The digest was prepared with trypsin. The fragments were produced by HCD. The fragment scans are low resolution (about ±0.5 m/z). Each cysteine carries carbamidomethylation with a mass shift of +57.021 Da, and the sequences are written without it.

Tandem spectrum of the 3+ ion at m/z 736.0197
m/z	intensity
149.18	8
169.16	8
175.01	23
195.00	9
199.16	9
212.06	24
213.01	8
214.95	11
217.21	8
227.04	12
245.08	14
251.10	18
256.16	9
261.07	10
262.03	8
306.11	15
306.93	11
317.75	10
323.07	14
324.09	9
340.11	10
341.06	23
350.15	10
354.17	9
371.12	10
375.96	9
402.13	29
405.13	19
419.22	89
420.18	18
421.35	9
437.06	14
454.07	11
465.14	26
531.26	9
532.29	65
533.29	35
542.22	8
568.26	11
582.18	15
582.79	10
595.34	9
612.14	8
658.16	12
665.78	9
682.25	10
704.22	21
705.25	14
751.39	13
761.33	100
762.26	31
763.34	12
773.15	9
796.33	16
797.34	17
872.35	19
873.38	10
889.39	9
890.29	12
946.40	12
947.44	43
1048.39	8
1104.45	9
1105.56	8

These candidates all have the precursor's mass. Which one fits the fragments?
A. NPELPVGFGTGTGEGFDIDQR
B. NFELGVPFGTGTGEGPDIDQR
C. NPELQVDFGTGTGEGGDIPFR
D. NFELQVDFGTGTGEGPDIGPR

Answer: C (NPELQVDFGTGTGEGGDIPFR). Count the b and y ions that match: 6 for A, 5 for B, 16 for C and 2 for D.

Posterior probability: 99%
Matched peaks: {"y7": 761.33, "y3": 419.22, "y4": 532.29, "y9": 947.44, "y7 isotope": 762.26, "y3-NH3": 402.13, "b2": 212.06, "b3": 341.06, "y1": 175.01, "y6": 704.22, "y8-H2O": 872.35, "y3 isotope": 420.18, "b7": 796.33, "b5": 582.18, "b3-H2O": 323.07, "y8": 890.29, "b2-NH3": 195.00, "y10": 1048.39, "b10-H2O^2+": 542.22}